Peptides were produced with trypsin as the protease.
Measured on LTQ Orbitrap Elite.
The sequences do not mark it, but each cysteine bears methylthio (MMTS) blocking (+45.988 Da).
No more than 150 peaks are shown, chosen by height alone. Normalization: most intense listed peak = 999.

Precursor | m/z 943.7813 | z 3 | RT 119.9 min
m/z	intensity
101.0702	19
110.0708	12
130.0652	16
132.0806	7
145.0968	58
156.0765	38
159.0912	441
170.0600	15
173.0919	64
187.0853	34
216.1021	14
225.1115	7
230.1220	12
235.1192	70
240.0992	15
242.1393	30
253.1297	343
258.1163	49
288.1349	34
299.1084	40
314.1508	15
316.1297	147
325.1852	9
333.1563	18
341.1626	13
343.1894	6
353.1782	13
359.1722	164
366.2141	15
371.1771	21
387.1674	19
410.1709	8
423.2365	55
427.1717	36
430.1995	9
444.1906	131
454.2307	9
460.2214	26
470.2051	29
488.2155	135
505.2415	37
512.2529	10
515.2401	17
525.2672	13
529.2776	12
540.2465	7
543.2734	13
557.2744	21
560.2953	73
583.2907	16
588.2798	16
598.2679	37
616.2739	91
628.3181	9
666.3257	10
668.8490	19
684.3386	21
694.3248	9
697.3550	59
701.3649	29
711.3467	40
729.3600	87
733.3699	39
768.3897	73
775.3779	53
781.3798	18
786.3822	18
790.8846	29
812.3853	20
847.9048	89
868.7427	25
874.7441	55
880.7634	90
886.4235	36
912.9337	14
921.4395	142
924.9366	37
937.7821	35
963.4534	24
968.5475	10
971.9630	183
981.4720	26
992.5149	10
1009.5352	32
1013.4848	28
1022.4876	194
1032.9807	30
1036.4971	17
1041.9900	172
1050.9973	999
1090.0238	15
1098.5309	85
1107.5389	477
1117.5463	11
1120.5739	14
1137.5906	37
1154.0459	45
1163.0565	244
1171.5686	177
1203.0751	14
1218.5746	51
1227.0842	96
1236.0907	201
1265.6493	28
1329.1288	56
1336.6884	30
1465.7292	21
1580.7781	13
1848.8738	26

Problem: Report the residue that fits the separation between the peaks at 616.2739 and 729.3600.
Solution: Taking the difference yields 113.0861, in agreement with leucine or isoleucine (L/I), residue mass 113.0841.

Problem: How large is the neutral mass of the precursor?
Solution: 2828.322 Da [(m/z − 1.00728) × 3].

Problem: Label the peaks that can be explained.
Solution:
101.0702 → imm. Q
110.0708 → imm. H
145.0968 → a2
156.0765 → y1
159.0912 → imm. W
173.0919 → b2
235.1192 → y2-18
253.1297 → y2
288.1349 → int(WE-28)
316.1297 → int(WE)
341.1626 → b3-18
359.1722 → b3
366.2141 → y3
387.1674 → int(AWE)
423.2365 → y4
444.1906 → int(WEQ)
460.2214 → a4
470.2051 → b4-18
488.2155 → b4
557.2744 → int(WEQL)
560.2953 → y5
588.2798 → a5
598.2679 → b5-18
616.2739 → b5
668.8490 → y12^2
697.3550 → y6
701.3649 → a6
711.3467 → b6-18
729.3600 → b6
733.3699 → y13^2
768.3897 → y7
786.3822 → b7
790.8846 → y14^2
847.9048 → y15^2
886.4235 → y23^3
912.9337 → y16-17^2
921.4395 → y16^2
937.7821 → parent-18^3
963.4534 → y17-17^2
971.9630 → y17^2
992.5149 → y9-17
1009.5352 → y9
1013.4848 → y18-18^2
1022.4876 → y18^2
1041.9900 → y19-18^2
1050.9973 → y19^2
1098.5309 → y20-18^2
1107.5389 → y20^2
1120.5739 → y10-17
1137.5906 → y10
1163.0565 → y21-17^2
1171.5686 → y21^2
1227.0842 → y22-18^2
1236.0907 → y22^2
1265.6493 → y11
1329.1288 → y23^2
1336.6884 → y12
1465.7292 → y13

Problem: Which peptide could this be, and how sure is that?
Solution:
1. TAWEQLGTTFNDEAQQQLAHHGLPH	0.99